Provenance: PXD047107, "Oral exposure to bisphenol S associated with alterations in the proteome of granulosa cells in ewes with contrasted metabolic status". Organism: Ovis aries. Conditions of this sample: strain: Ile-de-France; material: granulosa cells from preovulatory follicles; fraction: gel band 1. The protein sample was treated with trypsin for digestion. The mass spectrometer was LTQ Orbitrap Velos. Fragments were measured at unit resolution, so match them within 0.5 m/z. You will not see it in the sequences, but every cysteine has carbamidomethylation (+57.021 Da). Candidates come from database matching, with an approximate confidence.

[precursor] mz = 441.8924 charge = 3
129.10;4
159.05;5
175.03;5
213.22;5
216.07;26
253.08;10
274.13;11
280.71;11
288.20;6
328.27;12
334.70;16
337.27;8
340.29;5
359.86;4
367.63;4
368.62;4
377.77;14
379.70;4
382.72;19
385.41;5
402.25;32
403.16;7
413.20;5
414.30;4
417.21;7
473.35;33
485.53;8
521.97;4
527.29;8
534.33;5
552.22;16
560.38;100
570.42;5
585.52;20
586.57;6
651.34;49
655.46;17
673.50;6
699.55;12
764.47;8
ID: DHSPDVLSAQVR
ID confidence: very high, 99%
Mods: none; Elemental formula: C55H90N18O20; Calculated mass: 1322.6579 Da; Intensity explained: 72%; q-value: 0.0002; Stretches of unproven order: D1-H2, P4-D5
Fragment annotation: 175.03: y1+, 274.13: y2+, 402.25: y3+, 473.35: y4+, 560.38: y5+, 280.71: y5++, 673.50: y6+, 337.27: y6++, 253.08: b2+, 340.29: b3+, 552.22: b5+, 651.34: b6+, 764.47: b7+, 382.72: b7++, 655.46: y6-H2O+, 328.27: y6-H2O++, 377.77: y7-H2O++, 527.29: y10-H2O++, 534.33: b5-H2O+, 417.21: b8-H2O++, 403.16: y3+ isotope